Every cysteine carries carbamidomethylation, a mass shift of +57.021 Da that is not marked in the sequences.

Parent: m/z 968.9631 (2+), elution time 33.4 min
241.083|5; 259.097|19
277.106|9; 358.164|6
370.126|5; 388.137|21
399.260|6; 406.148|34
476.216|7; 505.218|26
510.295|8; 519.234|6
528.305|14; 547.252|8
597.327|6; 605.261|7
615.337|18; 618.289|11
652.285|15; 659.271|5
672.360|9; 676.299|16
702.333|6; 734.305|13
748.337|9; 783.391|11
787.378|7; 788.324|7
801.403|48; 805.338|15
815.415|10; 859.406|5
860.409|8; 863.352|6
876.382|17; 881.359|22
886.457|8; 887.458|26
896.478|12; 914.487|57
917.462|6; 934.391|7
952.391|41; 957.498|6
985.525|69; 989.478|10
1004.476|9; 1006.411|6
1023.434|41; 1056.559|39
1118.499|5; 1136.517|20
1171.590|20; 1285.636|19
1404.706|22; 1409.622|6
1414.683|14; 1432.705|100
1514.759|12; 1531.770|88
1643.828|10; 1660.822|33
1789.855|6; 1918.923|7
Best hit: VVVTESGELAADNFVEEE (99%)
Mods: none
Error: +8.6 ppm
Explained intensity: 79%
Backbone bonds with an ion: 14 of 17
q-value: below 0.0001
Protein: Peptidyl-prolyl cis-trans isomerase (CyPB, D7F1I0)
Stretches of unproven order: V1-T4
Ions assigned: 259.097 y2-H2O | 277.106 y2 | 358.164 internal-VEE | 388.137 y3-H2O | 399.260 b4 | 406.148 y3 | 476.216 internal-DNFV | 505.218 y4 | 510.295 b5-H2O | 528.305 b5 | 597.327 b6-H2O | 615.337 b6 | 652.285 y5 | 672.360 b7 | 783.391 b8-H2O | 801.403 b8 | 863.352 y7-H2O | 881.359 y7 | 896.478 b9-H2O | 914.487 b9 | 934.391 y8-H2O | 952.391 y8 | 985.525 b10 | 1006.411 y9-NH3 | 1023.434 y9 | 1056.559 b11 | 1118.499 y10-H2O | 1136.517 y10 | 1171.590 b12 | 1285.636 b13 | 1404.706 a14 | 1409.622 y13 | 1414.683 b14-H2O | 1432.705 b14 | 1514.759 b15-NH3 | 1531.770 b15 | 1660.822 b16 | 1789.855 b17

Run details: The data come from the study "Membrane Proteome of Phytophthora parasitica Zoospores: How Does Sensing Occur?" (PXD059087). Organism of origin: Phytophthora nicotianae. Recorded for this sample: material: zoospore flagella membrane fraction; time: zoospore stage; medium: V8 liquid medium, then 2% water agar for 7 days, zoospores released in water; extract: membrane-enriched (Mem-PER), SDS-PAGE gel band in-gel tryptic digest. The sample was digested using trypsin. Instrument for these spectra: timsTOF Pro.